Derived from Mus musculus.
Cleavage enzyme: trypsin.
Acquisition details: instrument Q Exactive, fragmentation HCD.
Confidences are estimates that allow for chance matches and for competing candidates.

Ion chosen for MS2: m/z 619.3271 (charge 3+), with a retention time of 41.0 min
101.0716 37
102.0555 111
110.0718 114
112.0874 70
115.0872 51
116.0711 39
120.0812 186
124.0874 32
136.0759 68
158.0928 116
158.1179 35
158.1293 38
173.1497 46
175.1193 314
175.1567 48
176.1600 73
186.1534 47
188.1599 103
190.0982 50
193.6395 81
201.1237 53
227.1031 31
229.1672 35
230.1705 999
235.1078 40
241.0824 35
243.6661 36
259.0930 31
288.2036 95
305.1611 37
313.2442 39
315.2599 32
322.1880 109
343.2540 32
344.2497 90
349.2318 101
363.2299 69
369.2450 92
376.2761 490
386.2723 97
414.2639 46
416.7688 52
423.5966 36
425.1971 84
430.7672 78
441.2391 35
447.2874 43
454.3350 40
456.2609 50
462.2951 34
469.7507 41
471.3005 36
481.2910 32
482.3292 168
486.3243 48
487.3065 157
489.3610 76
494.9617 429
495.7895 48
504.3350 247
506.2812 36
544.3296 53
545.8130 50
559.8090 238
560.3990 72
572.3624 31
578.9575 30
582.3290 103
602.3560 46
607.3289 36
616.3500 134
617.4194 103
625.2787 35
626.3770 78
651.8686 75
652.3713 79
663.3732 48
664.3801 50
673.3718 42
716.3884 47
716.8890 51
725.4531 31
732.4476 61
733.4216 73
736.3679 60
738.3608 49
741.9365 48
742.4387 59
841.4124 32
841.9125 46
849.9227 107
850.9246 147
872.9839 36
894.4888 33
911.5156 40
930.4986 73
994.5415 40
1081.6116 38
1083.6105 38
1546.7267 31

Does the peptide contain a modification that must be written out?
Yes, the peptide bears a TMT 6/10/11-plex tag on the N-terminus and a TMT 6/10/11-plex tag on K2.

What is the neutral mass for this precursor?
1854.959 Da, calculated as (m/z − 1.00728) × 3.

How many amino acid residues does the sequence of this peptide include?
It has 12 residues.

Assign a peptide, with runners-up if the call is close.
(tmt)-GK(tmt)SEEELAECFR, firm

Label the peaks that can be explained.
102.0555: immonium E | 112.0874: immonium R-NH3 | 120.0812: immonium F | 158.0928: y1-NH3 | 175.1193: y1 | 230.1705: whole tag | 305.1611: y2-NH3 | 322.1880: y2 | 425.1971: y3 | 430.7672: b4^2+ | 559.8090: b6^2+ | 616.3500: b7^2+ | 625.2787: y5 | 651.8686: b8^2+ | 652.3713: b8^2+ isotope | 716.3884: b9^2+ | 716.8890: b9^2+ isotope | 738.3608: y6